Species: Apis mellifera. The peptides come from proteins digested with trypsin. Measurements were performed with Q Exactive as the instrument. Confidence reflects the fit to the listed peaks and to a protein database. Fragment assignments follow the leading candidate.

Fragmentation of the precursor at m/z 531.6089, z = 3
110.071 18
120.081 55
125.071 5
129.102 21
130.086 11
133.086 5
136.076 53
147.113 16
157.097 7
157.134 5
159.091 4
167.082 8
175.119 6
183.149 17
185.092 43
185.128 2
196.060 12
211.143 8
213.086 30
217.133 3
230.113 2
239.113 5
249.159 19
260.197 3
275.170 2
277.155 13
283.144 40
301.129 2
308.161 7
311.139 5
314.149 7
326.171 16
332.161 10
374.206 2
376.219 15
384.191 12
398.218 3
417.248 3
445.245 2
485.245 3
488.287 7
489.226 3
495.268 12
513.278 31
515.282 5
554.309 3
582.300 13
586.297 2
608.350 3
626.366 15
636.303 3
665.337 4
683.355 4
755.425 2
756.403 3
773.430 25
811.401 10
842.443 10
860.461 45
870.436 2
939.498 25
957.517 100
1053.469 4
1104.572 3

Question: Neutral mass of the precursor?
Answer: Result 1591.805 Da; calc: (m/z − 1.00728) × 3.

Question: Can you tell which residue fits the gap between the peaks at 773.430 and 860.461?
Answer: The distance between the peaks is 87.031, which fits the residue mass of serine (S), 87.032.

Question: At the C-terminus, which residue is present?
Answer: Lysine (K)

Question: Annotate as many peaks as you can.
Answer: y(1) 147.113, y(2) 275.170, y(3) 376.219, y(4) 513.278, y(5) 626.366, y(6) 773.430, y(7) 860.461, y(8) 957.517, y(9) 1104.572, b(2) 213.086, b(3) 326.171, b(5) 636.303, y(1)-H2O 129.102, y(1)-NH3 130.086, y(4)-H2O 495.268, y(5)-H2O 608.350, y(6)-H2O 755.425, y(6)-NH3 756.403, y(7)-H2O 842.443, y(8)-H2O 939.498, b(3)-H2O 308.161, a(2) 185.092, int(PI-CO) 183.149, int(PI) 211.143, int(TQ) 230.113, int(HT) 239.113, int(IY-CO) 249.159, int(IY) 277.155, int(YF-CO) 283.144, int(YF) 311.139, int(FPS-H2O) 314.149, int(FPS) 332.161, int(PIY) 374.206, int(FIH) 398.218, int(PSFI) 445.245, int(PSFIH) 582.300, int(PSFIHT) 683.355, imm(H) 110.071, imm(F) 120.081, imm(Y) 136.076

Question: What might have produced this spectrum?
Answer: DPIYFPSFIHTQK 99%

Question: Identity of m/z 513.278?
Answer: The signal at m/z 513.278 corresponds to y(4), namely the last 4 residues (HTQK), charge 1+.

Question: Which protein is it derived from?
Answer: Catalase (Cat, A0A7M7L745), residues 240 to 252.

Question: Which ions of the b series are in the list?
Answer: b2, b3 and b5.